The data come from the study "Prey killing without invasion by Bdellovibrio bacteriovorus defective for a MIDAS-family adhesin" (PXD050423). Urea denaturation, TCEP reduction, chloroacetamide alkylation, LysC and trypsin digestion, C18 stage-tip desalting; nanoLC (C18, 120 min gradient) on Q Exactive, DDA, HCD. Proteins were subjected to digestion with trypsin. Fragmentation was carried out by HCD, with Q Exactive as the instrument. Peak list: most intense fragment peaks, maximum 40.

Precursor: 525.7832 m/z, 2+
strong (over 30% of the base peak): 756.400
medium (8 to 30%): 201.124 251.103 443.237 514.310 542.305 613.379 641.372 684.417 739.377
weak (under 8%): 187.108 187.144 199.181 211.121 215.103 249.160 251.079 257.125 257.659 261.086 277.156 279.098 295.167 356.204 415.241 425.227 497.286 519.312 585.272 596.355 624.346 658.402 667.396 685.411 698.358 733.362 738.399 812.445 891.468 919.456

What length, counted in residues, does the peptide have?
9 residues.

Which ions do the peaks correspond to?
SV internal at 187.108, b2-NH3 at 211.121, VD internal at 215.103, DY-CO internal at 251.103, y2-H2O at 277.156, DY internal at 279.098, y2 at 295.167, b3 at 356.204, a4 at 415.241, b4-H2O at 425.227, b4 at 443.237, a5 at 514.310, b5 at 542.305, a6 at 613.379, b6-NH3 at 624.346, b6 at 641.372, b7-H2O at 738.399, b7-NH3 at 739.377, b7 at 756.400, a8 at 891.468, b8 at 919.456

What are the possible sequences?
RAQSVVDYL
Match probability: 99%

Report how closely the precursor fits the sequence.
Theory gives m/z 525.7826; the error is then +1.2 ppm.

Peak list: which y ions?
y2.

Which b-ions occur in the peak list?
b3, b4, b5, b6, b7 and b8.